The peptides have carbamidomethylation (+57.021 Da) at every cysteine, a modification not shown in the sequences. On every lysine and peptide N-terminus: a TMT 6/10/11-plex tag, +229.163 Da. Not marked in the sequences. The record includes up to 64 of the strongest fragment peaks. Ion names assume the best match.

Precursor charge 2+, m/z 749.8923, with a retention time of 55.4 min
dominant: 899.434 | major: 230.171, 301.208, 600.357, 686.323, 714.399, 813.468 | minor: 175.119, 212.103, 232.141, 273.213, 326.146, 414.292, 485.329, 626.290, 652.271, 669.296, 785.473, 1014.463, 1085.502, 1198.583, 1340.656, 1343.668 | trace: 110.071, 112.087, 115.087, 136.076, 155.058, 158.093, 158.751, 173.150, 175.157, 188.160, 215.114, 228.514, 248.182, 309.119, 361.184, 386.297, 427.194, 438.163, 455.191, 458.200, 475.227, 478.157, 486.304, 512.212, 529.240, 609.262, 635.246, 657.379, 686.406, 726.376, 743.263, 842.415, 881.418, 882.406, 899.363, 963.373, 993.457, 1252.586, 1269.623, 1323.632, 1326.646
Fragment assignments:
y1 175.119
y2 232.141
y3 361.184
y4 475.227
y6 686.323
y8 842.415
y9 899.434
y10 1014.463
y11 1085.502
y12 1198.583
b1 301.208
b2 414.292
b3 485.329
b4 600.357
b5 657.379
b6 714.399
b7 813.468
y1-17 158.093
y2-17 215.114
y4-17 458.200
y6-17 669.296
y9-18 881.418
y9-17 882.406
a1 273.213
a2 386.297
a6 686.406
a7 785.473
int(PN) 212.103
int(PNN) 326.146
int(PNNE) 455.191
int(PNNEG) 512.212
imm(R-17) 112.087
tag ion 230.171
What it could be:
* ALADGGVPNNEGR, firm, 99%
Modified residues: only the fixed ones | Elemental formula: C59[13C]4H104N19[15N]O22 | Calculated monoisotopic mass: 1497.7739 Da | Matched intensity: 78% | Cleavages seen: 11 of 12 | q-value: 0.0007 | Protein match: Alanine--tRNA ligase, mitochondrial (ALA1, P40825) | Organism: Saccharomyces cerevisiae | Precursor neutral mass: 1497.770 Da | Termini: one end was not made by the enzyme | Order not shown by the fragments: P8-N9

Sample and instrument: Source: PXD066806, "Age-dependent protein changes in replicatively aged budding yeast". Source species: Saccharomyces cerevisiae. Sample conditions: strain: BY4743 (diploid); material: isolated nuclei. Protease: trypsin. Run on Q Exactive.